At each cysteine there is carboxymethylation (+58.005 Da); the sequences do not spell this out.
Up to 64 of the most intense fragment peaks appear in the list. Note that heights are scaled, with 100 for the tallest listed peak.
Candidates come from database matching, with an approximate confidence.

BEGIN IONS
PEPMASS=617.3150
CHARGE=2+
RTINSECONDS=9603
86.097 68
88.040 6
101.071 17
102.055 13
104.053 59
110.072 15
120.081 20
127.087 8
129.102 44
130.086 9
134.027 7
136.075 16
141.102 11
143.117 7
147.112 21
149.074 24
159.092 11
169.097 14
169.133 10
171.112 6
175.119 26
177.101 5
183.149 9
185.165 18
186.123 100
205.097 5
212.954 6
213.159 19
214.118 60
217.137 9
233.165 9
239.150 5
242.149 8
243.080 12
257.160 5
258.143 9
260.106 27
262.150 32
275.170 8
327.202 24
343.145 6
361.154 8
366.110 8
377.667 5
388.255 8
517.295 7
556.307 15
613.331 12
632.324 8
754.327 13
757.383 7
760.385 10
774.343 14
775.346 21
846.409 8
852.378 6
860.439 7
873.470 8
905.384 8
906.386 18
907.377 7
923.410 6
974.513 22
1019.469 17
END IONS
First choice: MQTLQDELQK
Match probability: 90%
PTMs: none; Chemical formula: C51H88N14O19S; Calculated mass: 1232.6071 Da; Mass error: +6.8 ppm; Share of listed intensity explained: 36%; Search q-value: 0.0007; From protein: Microtubule actin crosslinking factor 1 (MACF1, A0A8I3WPV5); Location: 4004-4013; Neutral mass: 1232.615 Da; Residues the ladder does not order: M1-Q2
Matched peaks:
  86.097 imm L/I
  104.053 imm M
  129.102 y1-H2O
  260.106 b2
  974.513 y8
  147.112 y1
  101.071 imm Q
  102.055 imm E
  243.080 b2-NH3
  760.385 y6
  258.143 y2-NH3
  130.086 y1-NH3
  632.324 y5
  388.255 y3
  873.470 y7
  361.154 b3
  275.170 y2
  517.295 y4
  343.145 b3-H2O
  88.040 imm D
  257.160 y2-H2O
Another precursor seems to contribute: NVLMCGPPGTGK (2+, m/z 616.29): b2 214.118, b3 327.202, y6 556.307, y7 613.331, y8 774.343, y9 905.384

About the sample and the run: Species listed for the study: Callithrix jacchus and Mus musculus. Experimental condition: health: normal; time: adult; extract: postsynaptic density fraction. Digestion protease: trypsin. Instrument: Q Exactive HF-X; fragmentation: HCD.